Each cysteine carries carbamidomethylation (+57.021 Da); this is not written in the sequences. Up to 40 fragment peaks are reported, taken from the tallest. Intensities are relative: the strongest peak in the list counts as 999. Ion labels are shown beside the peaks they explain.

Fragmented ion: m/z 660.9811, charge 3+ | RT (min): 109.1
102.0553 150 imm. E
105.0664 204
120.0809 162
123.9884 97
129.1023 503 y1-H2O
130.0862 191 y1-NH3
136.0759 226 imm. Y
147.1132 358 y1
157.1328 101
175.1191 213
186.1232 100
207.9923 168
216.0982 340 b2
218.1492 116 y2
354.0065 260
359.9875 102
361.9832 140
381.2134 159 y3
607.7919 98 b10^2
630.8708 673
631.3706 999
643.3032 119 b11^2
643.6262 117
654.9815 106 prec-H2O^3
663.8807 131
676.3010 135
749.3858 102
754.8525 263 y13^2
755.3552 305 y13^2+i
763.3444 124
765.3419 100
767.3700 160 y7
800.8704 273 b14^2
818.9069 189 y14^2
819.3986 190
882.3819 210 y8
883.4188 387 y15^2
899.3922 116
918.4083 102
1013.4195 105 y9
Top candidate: SQEKPREIMDAAEDYAK
Confidence: very strong, 99%
Modifications: none | Chemical formula: C83H133N23O31S | Theoretical neutral mass: 1979.9259 Da | Protein: Aspartate--tRNA ligase, cytoplasmic (DARS1, P14868) | Residues: 10-26 | Taxon: Homo sapiens | Neutral mass: 1979.921 Da

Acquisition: Taxon: Homo sapiens. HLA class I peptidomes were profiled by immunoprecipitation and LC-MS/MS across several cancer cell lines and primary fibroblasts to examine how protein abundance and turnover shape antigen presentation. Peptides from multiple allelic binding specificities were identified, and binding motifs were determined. The sample: strain: HCC1143; material: cells; extract: HLA class I bound peptides (immunoprecipitation); method: Q Exactive. The technique used to fragment the peptides was HCD.